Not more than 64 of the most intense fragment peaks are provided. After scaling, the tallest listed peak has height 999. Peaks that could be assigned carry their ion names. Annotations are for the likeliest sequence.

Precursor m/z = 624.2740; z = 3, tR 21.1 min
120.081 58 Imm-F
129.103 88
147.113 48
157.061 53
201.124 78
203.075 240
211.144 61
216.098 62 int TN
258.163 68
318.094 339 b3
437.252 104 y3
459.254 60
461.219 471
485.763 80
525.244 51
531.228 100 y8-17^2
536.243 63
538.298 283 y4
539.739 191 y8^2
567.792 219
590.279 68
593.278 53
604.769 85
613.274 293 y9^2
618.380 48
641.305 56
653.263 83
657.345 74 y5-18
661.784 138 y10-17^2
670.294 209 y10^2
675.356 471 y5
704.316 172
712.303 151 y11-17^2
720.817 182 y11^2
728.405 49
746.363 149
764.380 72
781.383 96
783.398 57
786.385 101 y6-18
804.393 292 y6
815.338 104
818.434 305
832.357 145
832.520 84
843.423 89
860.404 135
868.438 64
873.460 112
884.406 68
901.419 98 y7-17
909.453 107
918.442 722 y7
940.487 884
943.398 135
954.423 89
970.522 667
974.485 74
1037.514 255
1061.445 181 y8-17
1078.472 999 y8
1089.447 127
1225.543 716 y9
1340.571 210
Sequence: SDDLTNFC[Carbamidomethyl]NEHTYVR
Reliability: 0.99
Also possible: none
Cleavages seen: 10 of 14
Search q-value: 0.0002
Neutral mass: 1869.800 Da
Order taken from the database: S1-D3, Y13-R15

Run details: The sample derives from Polytomella sp. SAG 198.80. The sample: strain: SAG 198.80; material: cells; medium: HAP medium with acetate (1 gC/L); time: exponential growth phase. The protein sample was treated with trypsin for digestion. For these measurements the instrument was Q Exactive HF.